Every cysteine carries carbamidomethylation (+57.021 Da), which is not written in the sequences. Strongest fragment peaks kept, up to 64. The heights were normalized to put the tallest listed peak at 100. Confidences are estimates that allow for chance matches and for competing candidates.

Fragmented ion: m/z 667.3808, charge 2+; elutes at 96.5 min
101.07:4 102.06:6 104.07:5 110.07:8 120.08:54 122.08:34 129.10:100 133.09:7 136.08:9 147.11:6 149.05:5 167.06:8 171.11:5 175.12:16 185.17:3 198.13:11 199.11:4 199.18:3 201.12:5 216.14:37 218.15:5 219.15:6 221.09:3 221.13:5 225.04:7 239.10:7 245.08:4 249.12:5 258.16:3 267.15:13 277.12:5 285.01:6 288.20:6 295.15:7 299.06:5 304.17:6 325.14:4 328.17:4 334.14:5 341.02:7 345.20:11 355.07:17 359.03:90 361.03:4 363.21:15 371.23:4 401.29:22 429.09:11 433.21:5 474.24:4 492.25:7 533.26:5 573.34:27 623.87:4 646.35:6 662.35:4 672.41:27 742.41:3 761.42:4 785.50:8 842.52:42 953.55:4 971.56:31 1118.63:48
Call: SKFEGLVGDLIR
Est. probability: 99%
Modifications: none
Molecular formula: C60H100N16O18
Theoretical neutral mass: 1332.7402 Da
Precursor error: +5.2 ppm
Bonds covered: 10 of 11
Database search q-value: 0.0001
Precursor neutral mass: 1332.747 Da
Order not fixed by the main ion series: G8-D9
Annotation:
| m/z | ion |
|---|---|
| 175.12 | y1 |
| 288.20 | y2 |
| 401.29 | y3 |
| 573.34 | y5 |
| 672.41 | y6 |
| 785.50 | y7 |
| 842.52 | y8 |
| 971.56 | y9 |
| 1118.63 | y10 |
| 623.87 | y11++ |
| 216.14 | b2 |
| 363.21 | b3 |
| 492.25 | b4 |
| 662.35 | b6 |
| 761.42 | b7 |
| 953.55 | y9-H2O |
| 198.13 | b2-H2O |
| 199.11 | b2-NH3 |
| 345.20 | b3-H2O |
| 474.24 | b4-H2O |
| 171.11 | int GL |
| 249.12 | int FE-CO |
| 277.12 | int FE |
| 334.14 | int FEG |
| 102.06 | immonium E |
| 120.08 | immonium F |

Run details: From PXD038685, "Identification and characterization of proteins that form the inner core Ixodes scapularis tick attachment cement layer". The study's record names Ixodes scapularis and Oryctolagus cuniculus. Sample conditions: extract: urea protein extract, trypsin digest. Proteins were digested with trypsin. Acquisition instrument: Q Exactive HF.